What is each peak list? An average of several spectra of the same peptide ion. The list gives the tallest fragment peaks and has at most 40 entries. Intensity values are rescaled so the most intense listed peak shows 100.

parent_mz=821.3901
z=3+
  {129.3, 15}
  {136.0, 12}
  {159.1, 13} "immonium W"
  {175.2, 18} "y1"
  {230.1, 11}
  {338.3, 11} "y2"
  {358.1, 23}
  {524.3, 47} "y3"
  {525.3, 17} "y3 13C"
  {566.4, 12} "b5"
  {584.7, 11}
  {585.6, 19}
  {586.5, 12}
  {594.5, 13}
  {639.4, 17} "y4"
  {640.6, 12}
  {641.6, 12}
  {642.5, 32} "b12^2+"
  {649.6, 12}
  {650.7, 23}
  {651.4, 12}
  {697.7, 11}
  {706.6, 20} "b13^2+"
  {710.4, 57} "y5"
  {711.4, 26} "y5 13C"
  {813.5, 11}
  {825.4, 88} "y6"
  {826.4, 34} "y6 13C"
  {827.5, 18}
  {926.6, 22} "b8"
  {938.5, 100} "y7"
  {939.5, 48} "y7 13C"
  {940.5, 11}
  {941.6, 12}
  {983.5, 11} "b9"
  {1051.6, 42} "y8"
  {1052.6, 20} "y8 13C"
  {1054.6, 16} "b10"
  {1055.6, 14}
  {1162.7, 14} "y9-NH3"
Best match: LPAFHTC(+57.02)VGANDQLLDADWYR
Confidence: 99%
Chemical formula: C110H160N30O33S | Intensity explained: 71% | Bond coverage: 13 of 20 | Stretches of unproven order: L1-H5, T6-V8, N11-D12

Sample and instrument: The sample derives from Zea mays. MS/MS fragmentation: HCD. MS2 resolution: low (0.5 m/z tolerance).